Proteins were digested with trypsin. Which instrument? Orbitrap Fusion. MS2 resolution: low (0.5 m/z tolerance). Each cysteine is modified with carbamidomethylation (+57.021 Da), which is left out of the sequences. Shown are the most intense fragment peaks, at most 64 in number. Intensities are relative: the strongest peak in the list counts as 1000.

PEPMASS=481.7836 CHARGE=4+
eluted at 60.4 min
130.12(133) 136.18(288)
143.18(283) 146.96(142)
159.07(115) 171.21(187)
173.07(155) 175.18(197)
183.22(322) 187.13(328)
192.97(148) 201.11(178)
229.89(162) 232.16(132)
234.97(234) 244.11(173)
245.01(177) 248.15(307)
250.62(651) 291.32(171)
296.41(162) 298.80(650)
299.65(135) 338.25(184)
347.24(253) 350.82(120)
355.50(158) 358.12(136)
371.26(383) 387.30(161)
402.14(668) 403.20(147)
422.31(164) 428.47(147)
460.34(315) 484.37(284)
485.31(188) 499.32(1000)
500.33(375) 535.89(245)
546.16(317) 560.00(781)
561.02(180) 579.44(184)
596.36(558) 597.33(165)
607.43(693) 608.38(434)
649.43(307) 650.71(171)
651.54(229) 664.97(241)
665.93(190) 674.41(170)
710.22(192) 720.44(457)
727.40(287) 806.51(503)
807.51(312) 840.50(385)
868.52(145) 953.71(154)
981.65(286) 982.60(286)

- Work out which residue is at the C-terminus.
  Arginine (R).

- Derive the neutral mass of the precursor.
  1923.105 Da, obtained as 4 × (m/z − 1.00728).

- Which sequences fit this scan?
  TLRIPETGLHPLPPGLGR
Estimated confidence: 0.99

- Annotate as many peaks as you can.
  175.18 y1+; 187.13 a2+; 232.16 y2+; 291.32 b5++; 298.80 y6++; 371.26 b3+; 402.14 y4+; 403.20 y4+ isotope; 484.37 b4+; 499.32 y5+; 500.33 y5+ isotope; 560.00 b10++; 596.36 y6+; 597.33 y6+ isotope; 664.97 b12++; 806.51 y8+; 807.51 y8+ isotope; 868.52 b8+; 981.65 b9+

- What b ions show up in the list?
  b3, b4, b5, b8, b9, b10 and b12.

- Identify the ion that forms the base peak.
  What appears at m/z 499.32 is y5+, namely the last 5 residues (PGLGR), charge 1+.

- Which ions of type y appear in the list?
  y1, y2, y4, y5, y6 and y8.